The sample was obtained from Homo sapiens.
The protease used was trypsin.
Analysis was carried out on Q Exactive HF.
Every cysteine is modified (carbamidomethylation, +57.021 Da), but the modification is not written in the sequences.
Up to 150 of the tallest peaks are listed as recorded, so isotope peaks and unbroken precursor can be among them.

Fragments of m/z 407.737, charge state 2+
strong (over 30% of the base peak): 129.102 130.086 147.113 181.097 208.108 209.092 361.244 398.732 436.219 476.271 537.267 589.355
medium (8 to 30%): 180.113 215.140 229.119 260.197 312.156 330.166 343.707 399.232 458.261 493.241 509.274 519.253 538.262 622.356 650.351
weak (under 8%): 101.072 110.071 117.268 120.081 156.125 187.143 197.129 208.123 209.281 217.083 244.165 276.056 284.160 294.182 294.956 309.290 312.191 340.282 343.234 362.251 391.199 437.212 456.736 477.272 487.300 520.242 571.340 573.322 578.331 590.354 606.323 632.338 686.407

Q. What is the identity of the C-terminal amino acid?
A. That is lysine (K).

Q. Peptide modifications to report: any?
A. No modifications to list.

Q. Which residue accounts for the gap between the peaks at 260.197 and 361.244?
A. Gap of 101.047 observed, consistent with residue mass 101.048 for threonine (T).

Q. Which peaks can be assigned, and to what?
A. 101.072 = a1; 129.102 = y1-H2O; 130.086 = y1-NH3; 147.113 = y1; 187.143 = int. TL-CO; 197.129 = int. TL-H2O; 208.108 = b2-H2O; 209.092 = b2-NH3; 215.140 = int. TL; 217.083 = int. DT; 229.119 = int. LD; 260.197 = y2; 312.156 = int. LDT-H2O; 330.166 = int. LDT; 343.234 = y3-H2O; 343.707 = y6++; 361.244 = y3; 398.732 = prec-H2O++; 399.232 = prec-H2O++ isotope; 436.219 = b4-H2O; 458.261 = y4-H2O; 476.271 = y4; 477.272 = y4 isotope; 537.267 = b5-H2O; 571.340 = y5-H2O; 589.355 = y5; 590.354 = y5 isotope; 650.351 = b6-H2O; 686.407 = y6

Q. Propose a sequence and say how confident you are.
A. QPLDTLK (99%)

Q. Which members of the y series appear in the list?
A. y1, y2, y3, y4, y5 and y6.

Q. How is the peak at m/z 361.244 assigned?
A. mz=361.244; ion=y3; description=the last 3 residues (TLK), charge 1+